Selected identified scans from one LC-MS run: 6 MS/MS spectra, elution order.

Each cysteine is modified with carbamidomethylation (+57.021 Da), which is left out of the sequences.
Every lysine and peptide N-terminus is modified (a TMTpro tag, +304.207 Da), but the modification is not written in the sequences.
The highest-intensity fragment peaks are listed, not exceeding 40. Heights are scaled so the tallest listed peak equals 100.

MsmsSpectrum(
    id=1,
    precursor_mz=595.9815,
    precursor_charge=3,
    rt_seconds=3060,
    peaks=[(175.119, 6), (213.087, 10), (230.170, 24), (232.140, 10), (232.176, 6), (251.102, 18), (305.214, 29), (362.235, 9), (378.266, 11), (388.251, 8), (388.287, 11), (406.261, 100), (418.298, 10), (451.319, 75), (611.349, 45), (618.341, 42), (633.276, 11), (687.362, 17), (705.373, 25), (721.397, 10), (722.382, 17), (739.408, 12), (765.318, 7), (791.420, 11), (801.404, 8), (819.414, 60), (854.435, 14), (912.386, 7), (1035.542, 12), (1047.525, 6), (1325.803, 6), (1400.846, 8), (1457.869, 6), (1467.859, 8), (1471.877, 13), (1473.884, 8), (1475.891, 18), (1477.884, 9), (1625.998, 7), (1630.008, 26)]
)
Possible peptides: {"TPDSNLDQCK": "confident, 99%"}
Precursor mass error: +0.2 ppm
Order not shown by the fragments: P2-D3
Fragment assignments:
- int. PD, 213.087
- tag ion, 305.214
- a1, 378.266
- b1, 406.261
- y1, 451.319
- y2, 611.349
- b3, 618.341
- b4-18, 687.362
- b4, 705.373
- y3-18, 721.397
- y3-17, 722.382
- y3, 739.408
- a5, 791.420
- b5-18, 801.404
- b5, 819.414
- y4, 854.435
- b7, 1047.525

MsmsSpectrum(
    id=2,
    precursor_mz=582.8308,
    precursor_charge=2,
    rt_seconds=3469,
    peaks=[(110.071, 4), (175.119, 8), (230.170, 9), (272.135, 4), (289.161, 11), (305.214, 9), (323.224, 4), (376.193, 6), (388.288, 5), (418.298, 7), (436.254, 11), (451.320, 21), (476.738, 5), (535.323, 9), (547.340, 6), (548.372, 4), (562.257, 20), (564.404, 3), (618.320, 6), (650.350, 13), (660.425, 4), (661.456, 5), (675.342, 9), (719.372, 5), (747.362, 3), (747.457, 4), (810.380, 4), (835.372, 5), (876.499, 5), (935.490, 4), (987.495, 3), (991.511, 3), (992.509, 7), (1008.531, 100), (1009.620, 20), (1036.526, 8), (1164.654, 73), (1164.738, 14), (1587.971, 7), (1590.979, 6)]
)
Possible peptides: {"LELSENR": "probable, 90%"}
Precursor mass error: -0.0 ppm
Order not shown by the fragments: none
Fragment assignments:
- y1, 175.119
- y2-17, 272.135
- y2, 289.161
- tag ion, 305.214
- b1, 418.298
- b2, 547.340
- y5, 618.320
- b3, 660.425
- y6, 747.362
- b4, 747.457
- b5, 876.499
- p, 1164.654

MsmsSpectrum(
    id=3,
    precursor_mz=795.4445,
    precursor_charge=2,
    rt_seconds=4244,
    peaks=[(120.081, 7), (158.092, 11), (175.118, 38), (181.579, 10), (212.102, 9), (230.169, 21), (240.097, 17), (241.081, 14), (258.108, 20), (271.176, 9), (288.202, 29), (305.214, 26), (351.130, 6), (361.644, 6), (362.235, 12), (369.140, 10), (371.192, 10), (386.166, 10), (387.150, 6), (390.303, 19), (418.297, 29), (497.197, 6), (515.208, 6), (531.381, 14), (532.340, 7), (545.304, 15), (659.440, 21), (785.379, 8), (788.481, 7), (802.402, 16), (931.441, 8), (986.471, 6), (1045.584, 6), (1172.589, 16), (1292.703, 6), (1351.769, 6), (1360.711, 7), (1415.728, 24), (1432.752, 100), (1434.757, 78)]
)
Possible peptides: {"LLQEQEQELR": "confident, 99%"}
Precursor mass error: -0.0 ppm
Order not shown by the fragments: Q5-E6, Q7-E8
Fragment assignments:
- y1-17, 158.092
- y1, 175.118
- y2-17, 271.176
- y2, 288.202
- tag ion, 305.214
- int. EQE-18, 369.140
- int. LQE, 371.192
- int. QEQ, 386.166
- int. EQE, 387.150
- a1, 390.303
- b1, 418.297
- int. QEQE, 515.208
- b2, 531.381
- y4, 545.304
- b3, 659.440
- y6-17, 785.379
- b4, 788.481
- y6, 802.402
- y7, 931.441
- b6, 1045.584
- y9, 1172.589

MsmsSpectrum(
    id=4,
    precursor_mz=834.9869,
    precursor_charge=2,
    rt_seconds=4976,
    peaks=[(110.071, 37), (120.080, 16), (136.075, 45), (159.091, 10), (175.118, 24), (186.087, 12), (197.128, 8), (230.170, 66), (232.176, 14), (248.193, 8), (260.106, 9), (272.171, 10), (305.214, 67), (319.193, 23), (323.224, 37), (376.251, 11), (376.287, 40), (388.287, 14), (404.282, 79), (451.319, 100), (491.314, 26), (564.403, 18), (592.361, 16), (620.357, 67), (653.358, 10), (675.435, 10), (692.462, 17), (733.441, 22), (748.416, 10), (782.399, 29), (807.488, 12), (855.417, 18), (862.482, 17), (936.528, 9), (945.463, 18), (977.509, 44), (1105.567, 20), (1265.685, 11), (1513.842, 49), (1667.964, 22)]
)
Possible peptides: {"VSEIEDQLK": "confident, 99%"}
Precursor mass error: +0.1 ppm
Order not shown by the fragments: none
Fragment assignments:
- tag ion, 305.214
- a1, 376.287
- b1, 404.282
- y1, 451.319
- b2, 491.314
- y2, 564.403
- a3, 592.361
- b3, 620.357
- y3-17, 675.435
- y3, 692.462
- b4, 733.441
- y4, 807.488
- b5, 862.482
- y5, 936.528
- b6, 977.509
- b7, 1105.567
- y8, 1265.685

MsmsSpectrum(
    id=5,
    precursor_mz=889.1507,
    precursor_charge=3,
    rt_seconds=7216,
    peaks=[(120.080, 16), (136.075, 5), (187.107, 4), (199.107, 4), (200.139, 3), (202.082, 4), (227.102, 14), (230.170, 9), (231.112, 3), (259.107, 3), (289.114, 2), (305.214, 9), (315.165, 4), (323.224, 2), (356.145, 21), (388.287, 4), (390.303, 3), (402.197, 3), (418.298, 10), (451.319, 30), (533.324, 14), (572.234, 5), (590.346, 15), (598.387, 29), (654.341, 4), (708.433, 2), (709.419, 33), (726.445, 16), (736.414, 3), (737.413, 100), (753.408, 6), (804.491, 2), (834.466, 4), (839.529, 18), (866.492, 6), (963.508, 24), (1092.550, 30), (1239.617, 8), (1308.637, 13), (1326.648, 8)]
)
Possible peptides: {"LDGFPEEFSVSSNIIQFK": "confident, 99%"}
Precursor mass error: +0.2 ppm
Order not shown by the fragments: V10-I14
Fragment assignments:
- F immonium, 120.080
- int. SV, 187.107
- int. PE-28, 199.107
- int. SN, 202.082
- int. PE, 227.102
- int. SSN, 289.114
- tag ion, 305.214
- int. SNI, 315.165
- int. PEE, 356.145
- a1, 390.303
- int. SSNI, 402.197
- b1, 418.298
- y1, 451.319
- b2, 533.324
- b3, 590.346
- y2, 598.387
- y3-18, 708.433
- y3-17, 709.419
- y3, 726.445
- b4, 737.413
- b5, 834.466
- y4, 839.529
- b6, 963.508
- b7, 1092.550
- b8, 1239.617
- b9-18, 1308.637
- b9, 1326.648

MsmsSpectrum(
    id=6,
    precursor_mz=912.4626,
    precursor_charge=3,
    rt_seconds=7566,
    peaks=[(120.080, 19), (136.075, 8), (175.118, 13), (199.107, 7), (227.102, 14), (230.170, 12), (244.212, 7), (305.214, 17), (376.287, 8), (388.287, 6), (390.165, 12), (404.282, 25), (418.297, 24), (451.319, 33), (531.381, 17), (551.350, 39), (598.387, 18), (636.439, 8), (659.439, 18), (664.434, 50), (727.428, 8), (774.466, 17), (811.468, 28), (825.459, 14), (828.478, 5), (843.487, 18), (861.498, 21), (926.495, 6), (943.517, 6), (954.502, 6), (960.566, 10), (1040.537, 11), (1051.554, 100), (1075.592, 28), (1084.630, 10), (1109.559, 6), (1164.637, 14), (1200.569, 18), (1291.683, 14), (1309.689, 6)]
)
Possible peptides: {"VFIM(ox)DNCEELIPEYLNFIR": "confident, 99%"}
Precursor mass error: -0.4 ppm
Order not shown by the fragments: E8-L10, Y14-I18
Fragment assignments:
- F immonium, 120.080
- Y immonium, 136.075
- y1, 175.118
- int. PE-28, 199.107
- int. PE, 227.102
- tag ion, 305.214
- a1, 376.287
- int. PEY, 390.165
- b1, 404.282
- b2, 551.350
- a3, 636.439
- b3, 664.434
- b4, 811.468
- y6, 825.459
- b5, 926.495
- y7, 954.502
- b6, 1040.537
- y8, 1051.554
- y9, 1164.637
- b7, 1200.569

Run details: Origin (species): Mus musculus. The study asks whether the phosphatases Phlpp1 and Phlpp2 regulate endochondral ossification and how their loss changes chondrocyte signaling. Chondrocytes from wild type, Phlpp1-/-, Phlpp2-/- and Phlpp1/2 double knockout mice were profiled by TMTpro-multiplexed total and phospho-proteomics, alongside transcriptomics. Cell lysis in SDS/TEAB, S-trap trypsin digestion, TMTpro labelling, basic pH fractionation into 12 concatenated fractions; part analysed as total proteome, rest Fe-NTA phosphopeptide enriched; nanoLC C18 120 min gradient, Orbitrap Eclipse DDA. Conditions of this sample: material: chondrocytes; extract: total protein (unenriched); fraction: 09. Enzyme: trypsin.